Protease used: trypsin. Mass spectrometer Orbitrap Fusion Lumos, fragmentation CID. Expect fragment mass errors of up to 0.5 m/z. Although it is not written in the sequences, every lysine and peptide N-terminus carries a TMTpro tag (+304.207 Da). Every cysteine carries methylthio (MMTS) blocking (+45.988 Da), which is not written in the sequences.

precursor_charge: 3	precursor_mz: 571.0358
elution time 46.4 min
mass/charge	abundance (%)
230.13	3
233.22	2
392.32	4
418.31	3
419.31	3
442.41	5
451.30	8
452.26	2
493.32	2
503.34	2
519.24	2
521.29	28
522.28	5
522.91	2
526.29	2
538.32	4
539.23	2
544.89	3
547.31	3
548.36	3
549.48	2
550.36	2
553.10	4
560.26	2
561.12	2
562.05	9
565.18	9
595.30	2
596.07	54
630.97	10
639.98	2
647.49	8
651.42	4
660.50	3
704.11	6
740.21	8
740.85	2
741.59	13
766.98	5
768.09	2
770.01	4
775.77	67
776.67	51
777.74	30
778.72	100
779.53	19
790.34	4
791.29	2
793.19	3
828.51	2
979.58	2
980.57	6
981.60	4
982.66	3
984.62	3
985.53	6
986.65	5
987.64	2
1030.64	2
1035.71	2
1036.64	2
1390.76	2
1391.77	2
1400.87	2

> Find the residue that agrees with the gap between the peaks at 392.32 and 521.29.
The match is glutamate (E): gap 128.97, residue mass 129.04.

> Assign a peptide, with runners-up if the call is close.
SEPPIKK
Assignment confidence: near certain
Runners-up: none in contention

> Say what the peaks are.
392.32,b1
442.41,y2++
451.30,y1
452.26,y1 M+1
503.34,b2-H2O
521.29,b2
522.28,b2 M+1
547.31,y4++
565.18,precursor-H2O+++
596.07,y5++
630.97,b6++
660.50,y6++
828.51,b5